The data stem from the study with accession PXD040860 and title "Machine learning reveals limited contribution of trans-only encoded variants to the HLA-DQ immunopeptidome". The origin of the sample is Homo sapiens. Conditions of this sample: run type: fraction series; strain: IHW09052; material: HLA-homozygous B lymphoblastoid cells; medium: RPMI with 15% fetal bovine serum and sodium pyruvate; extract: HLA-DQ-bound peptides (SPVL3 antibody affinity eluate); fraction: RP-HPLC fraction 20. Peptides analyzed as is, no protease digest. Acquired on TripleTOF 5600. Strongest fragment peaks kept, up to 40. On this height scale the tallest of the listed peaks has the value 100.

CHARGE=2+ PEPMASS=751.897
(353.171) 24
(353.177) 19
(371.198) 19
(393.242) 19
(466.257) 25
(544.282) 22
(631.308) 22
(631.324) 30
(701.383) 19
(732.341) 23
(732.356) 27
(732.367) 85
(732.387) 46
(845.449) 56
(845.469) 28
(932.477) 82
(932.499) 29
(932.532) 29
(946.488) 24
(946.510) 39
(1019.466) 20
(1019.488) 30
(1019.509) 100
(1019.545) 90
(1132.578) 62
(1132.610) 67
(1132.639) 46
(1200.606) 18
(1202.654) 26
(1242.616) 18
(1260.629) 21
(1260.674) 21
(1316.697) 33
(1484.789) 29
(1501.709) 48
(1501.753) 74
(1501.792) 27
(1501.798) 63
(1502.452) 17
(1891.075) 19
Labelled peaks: b3-H2O (353.18) | b3 (371.20) | b4-H2O (466.26) | y5 (544.28) | y6 (631.31) | y7 (732.37) | y8 (845.45) | y9 (932.48) | y10 (1019.51) | y11 (1132.61) | b11 (1202.65) | y12 (1260.67) | b12 (1316.70)
Best match: EIQLSSITSSRNPA
Confidence: 99%
Could also be: none close
Modifications: none; Calculated monoisotopic mass: 1501.7736 Da; Explained intensity: 39%; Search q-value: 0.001; From protein: Cation-independent mannose-6-phosphate receptor (IGF2R, P11717); Species: Homo sapiens; Observed mass: 1501.779 Da; Order not fixed by the main ion series: E1-I2, S10-R11, P13-A14